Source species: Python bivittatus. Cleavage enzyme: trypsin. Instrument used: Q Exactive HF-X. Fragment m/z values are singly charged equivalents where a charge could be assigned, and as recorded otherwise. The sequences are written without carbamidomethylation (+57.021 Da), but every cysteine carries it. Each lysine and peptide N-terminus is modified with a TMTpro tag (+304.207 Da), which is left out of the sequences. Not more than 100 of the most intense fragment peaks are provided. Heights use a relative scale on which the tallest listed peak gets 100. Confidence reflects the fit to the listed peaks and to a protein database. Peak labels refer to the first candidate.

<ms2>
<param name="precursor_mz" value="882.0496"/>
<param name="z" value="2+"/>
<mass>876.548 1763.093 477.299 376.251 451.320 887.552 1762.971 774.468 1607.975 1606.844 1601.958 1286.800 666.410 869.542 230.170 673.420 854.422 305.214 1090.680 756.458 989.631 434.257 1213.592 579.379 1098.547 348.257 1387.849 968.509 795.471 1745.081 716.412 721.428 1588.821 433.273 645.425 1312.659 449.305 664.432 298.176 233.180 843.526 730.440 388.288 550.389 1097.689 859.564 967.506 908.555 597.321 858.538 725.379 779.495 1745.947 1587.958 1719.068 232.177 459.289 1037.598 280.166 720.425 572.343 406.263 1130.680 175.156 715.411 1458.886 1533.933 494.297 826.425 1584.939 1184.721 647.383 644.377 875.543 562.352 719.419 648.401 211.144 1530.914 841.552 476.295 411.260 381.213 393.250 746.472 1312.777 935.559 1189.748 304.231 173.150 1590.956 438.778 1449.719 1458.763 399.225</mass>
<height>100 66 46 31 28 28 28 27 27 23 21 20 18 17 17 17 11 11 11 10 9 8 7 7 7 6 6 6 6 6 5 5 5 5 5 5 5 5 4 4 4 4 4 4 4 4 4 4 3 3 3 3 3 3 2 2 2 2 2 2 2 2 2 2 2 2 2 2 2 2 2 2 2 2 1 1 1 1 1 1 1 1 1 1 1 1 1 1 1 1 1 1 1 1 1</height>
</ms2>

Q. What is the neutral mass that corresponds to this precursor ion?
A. A neutral mass of 1762.085 Da follows from (m/z − 1.00728) × 2.

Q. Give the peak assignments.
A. y1 +K at 451.32, y2 +Q at 579.38, y3 +S at 666.41, y4 +L at 779.50, y5 +P at 876.55, y5++ at 438.78, y6 +I at 989.63, y7 +T at 1090.68, y8 +V at 1189.75, y9 +P at 1286.80, y10 +T at 1387.85, b1 +A at 376.25, b2 +T at 477.30, b4 +PV at 673.42, b5 +T at 774.47, b6 +I at 887.55, b8 +PL at 1097.69, b9 +S at 1184.72, b10 +Q at 1312.78, y2-NH3 at 562.35, y3-H2O at 648.40, y5-H2O at 858.54, b2-H2O at 459.29, b5-H2O at 756.46, b6-H2O at 869.54, a1 at 348.26, a2 at 449.31, a4 at 645.43, a5 at 746.47, prec at 1763.09, IP internal at 211.14, TPV-H2O internal at 280.17, TPV internal at 298.18, TPVT internal at 399.23, PVTI internal at 411.26, cleaved tag at 305.21

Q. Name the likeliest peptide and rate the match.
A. ATPVTIPLSQK
Probability correct: 0.99
Alternative assignments: none

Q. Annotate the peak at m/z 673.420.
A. The annotation at m/z 673.420 is b4, which stands for the first 4 residues (ATPV), charge 1+.